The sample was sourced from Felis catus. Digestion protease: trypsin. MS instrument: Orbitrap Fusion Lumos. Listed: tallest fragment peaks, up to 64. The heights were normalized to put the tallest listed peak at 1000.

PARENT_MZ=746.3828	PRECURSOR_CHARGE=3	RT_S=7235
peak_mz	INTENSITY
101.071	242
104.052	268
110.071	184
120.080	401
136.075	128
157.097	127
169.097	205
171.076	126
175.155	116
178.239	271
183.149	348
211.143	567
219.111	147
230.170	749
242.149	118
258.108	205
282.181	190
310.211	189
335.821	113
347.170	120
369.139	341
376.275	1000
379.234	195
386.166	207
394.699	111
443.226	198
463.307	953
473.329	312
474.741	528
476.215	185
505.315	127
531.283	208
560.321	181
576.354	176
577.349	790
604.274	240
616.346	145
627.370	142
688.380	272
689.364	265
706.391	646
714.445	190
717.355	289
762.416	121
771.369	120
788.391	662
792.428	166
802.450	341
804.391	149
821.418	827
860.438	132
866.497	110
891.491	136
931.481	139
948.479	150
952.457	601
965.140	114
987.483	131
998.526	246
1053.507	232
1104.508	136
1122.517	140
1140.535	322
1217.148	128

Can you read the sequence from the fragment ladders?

The precursor has m/z 746.3828 and charge 3+, which gives a neutral mass of 2236.127 Da.

y series | from C-terminus | start H2O + H+ (19.018):
y1 376.275: +357.257 = K(+229.16)
y2 463.307: +87.032 = S
y3 577.349: +114.042 = N
y4 706.391: +129.042 = E
y5 821.418: +115.027 = D
y6 952.457: +131.039 = M
y7 1053.507: +101.050 = T
y8 1140.535: +87.028 = S
What remains between the final y ion and the whole peptide (MH+)? 1096.60 = a stretch of undetermined residues

b ladder (N-terminus first), start = proton (1.007):
b2 219.111: +218.104 = perhaps A + F (order unknown)
b3 347.170: +128.059 = Q
b4 476.215: +129.045 = E
b5 604.274: +128.059 = Q
b6 717.355: +113.081 = L/I
b7 788.391: +71.036 = A
b9 998.526: +210.135 = perhaps L/I + P (order unknown)

Given the precursor mass, the b ion at 998.526 and the y ion at 1140.535 break bonds that are 99.08 apart: V

These singly charged ions give only part of the sequence: [gap 218.104]QEQLA[gap 210.135]VSTMDENSK[+229.1629]. Mass does not tell L from I, so L stands for either.

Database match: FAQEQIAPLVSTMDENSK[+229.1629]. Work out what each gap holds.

218.104 = FA (calculated 218.106)
210.135 = PL (calculated 210.137)
Whole peptide: calculated 2236.125 Da, measured 2236.127.

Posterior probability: 99%
Interpreted peaks: 101.071: imm(Q), 104.052: imm(M), 120.080: imm(F), 169.097: internal AP, 183.149: internal PL-CO, 211.143: internal PL, 219.111: b(2), 230.170: cleaved tag, 242.149: internal QI, 258.108: internal QE, 282.181: internal IAP, 310.211: internal PLV, 347.170: b(3), 376.275: y(1), 386.166: internal QEQ, 463.307: y(2), 476.215: b(4), 560.321: y(3)-NH3, 577.349: y(3), 604.274: b(5), 688.380: y(4)-H2O, 689.364: y(4)-NH3, 706.391: y(4), 717.355: b(6), 771.369: b(7)-NH3, 788.391: b(7), 804.391: y(5)-NH3, 821.418: y(5), 952.457: y(6), 998.526: b(9), 1053.507: y(7), 1122.517: y(8)-H2O, 1140.535: y(8)